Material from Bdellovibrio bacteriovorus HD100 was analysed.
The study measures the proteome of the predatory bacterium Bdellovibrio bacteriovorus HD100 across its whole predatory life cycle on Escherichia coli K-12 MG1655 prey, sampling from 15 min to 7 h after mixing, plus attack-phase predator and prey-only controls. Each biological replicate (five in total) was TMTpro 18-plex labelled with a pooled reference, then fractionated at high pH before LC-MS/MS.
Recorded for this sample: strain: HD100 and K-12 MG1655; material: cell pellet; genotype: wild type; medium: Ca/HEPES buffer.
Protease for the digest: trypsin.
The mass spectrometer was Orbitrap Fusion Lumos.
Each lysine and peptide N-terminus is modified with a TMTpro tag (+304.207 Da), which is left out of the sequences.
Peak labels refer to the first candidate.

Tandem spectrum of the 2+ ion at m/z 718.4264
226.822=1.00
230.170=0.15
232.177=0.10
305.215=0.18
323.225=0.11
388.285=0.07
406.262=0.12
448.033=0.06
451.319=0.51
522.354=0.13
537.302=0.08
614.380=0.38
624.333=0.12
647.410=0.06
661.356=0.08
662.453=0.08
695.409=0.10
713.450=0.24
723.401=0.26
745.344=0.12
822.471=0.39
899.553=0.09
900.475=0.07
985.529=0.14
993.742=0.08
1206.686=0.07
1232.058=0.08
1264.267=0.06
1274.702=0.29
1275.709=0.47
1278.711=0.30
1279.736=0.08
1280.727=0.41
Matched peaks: {"y1 +K": 451.319, "y2 +Y": 614.380, "y3 +V": 713.450, "y5 +SV": 899.553, "b1 +T": 406.262, "b2 +M": 537.302, "b3 +S": 624.333, "b4 +V": 723.401, "b5 +V": 822.471, "b6 +Y": 985.529, "a4": 695.409, "tag ion": 305.215}
Peptide matches:
1. TMSVVYK (prob. 99%)
Monoisotopic mass: 1434.8402 Da | Cleavages seen: 6 of 6 | Protein: VWFA domain-containing protein (Bd3132, Q6MIM2) | Species: Bdellovibrio bacteriovorus | Precursor neutral mass: 1434.838 Da | Order taken from the database: none